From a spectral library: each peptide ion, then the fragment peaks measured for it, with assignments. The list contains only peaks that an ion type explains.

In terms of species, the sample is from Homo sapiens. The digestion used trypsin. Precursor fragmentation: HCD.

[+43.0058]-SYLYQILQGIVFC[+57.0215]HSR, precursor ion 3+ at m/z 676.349
1. 101.072; 8 (imm(Q))
2. 103.051; 3 (a1)
3. 110.072; 4 (imm(H))
4. 120.081; 3 (imm(F))
5. 131.046; 4 (b1)
6. 136.076; 100 (imm(Y))
7. 175.119; 3 (y1)
8. 199.181; 3 (IL-CO internal)
9. 214.155; 6 (QI-CO internal)
10. 227.176; 3 (IL internal)
11. 242.150; 8 (QI internal)
12. 249.160; 12 (YL-CO internal)
13. 262.151; 5 (y2)
14. 276.098; 58 (b2-H2O)
15. 277.155; 5 (YL internal)
16. 292.129; 28 (YQ internal)
17. 294.109; 37 (b2)
18. 299.172; 3 (LQG internal)
19. 355.234; 5 (QIL internal)
20. 379.198; 7 (a3)
21. 399.210; 6 (y3)
22. 403.193; 3 (y6^2+)
23. 405.214; 24 (LYQ internal)
24. 407.193; 28 (b3)
25. 412.256; 2 (ILQG internal)
26. 488.245; 4 (y8^2+)
27. 518.298; 7 (LYQI internal)
28. 543.270; 5 (y9-H2O^2+)
29. 543.762; 5 (y9-NH3^2+)
30. 552.276; 5 (y9^2+)
31. 559.242; 12 (y4)
32. 570.257; 5 (b4)
33. 608.817; 14 (y10^2+)
34. 665.360; 11 (y11^2+)
35. 665.861; 11 (y11^2+ isotope)
36. 706.310; 23 (y5)
37. 720.384; 9 (y12-H2O^2+)
38. 720.880; 14 (y12-NH3^2+)
39. 729.389; 16 (y12^2+)
40. 805.379; 29 (y6)
41. 810.921; 29 (y13^2+)
42. 811.423; 32 (y13^2+ isotope)
43. 867.463; 8 (y14^2+)
44. 867.963; 12 (y14^2+ isotope)
45. 918.463; 7 (y7)
46. 975.485; 45 (y8)
47. 1086.521; 4 (y9-NH3)
48. 1103.543; 30 (y9)
49. 1216.627; 24 (y10)
50. 1329.712; 8 (y11)
Probability: 0.99

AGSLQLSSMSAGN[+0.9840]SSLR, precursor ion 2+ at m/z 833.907
1. 101.072; 18 (a2)
2. 173.129; 7 (SL-CO internal)
3. 175.119; 41 (y1)
4. 198.087; 5 (b3-H2O)
5. 201.123; 15 (SL internal)
6. 214.155; 5 (LQ-CO internal)
7. 216.098; 24 (b3)
8. 242.151; 24 (LQ internal)
9. 301.188; 20 (a4)
10. 311.171; 20 (b4-H2O)
11. 329.182; 22 (b4)
12. 457.240; 18 (b5)
13. 462.267; 17 (y4)
14. 634.317; 19 (y6)
15. 660.812; 6 (y13-H2O^2+)
16. 705.351; 15 (y7)
17. 792.385; 35 (y8)
18. 923.426; 28 (y9)
19. 1010.455; 40 (y10)
20. 1097.490; 100 (y11)
21. 1210.584; 52 (y12)
22. 1321.615; 6 (y13-NH3)
23. 1338.633; 18 (y13)
Probability: 0.99

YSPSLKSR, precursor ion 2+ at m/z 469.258
1. 136.076; 38 (imm(Y))
2. 157.097; 4 (SP-CO internal)
3. 167.083; 2 (SP-H2O internal)
4. 175.119; 3 (y1)
5. 185.092; 6 (SP internal)
6. 223.108; 35 (a2)
7. 251.103; 13 (b2)
8. 262.152; 3 (y2)
9. 286.678; 1 (y5-H2O^2+)
10. 295.685; 6 (y5^2+)
11. 335.205; 7 (y6-H2O^2+)
12. 344.211; 100 (y6^2+)
13. 378.725; 3 (y7-H2O^2+)
14. 387.727; 30 (y7^2+)
15. 390.246; 8 (y3)
16. 460.253; 4 (p-H2O^2+)
17. 503.329; 9 (y4)
18. 590.362; 27 (y5)
19. 669.411; 2 (y6-H2O)
20. 670.385; 2 (y6-NH3)
21. 687.415; 70 (y6)
22. 774.448; 14 (y7)
Probability: 0.99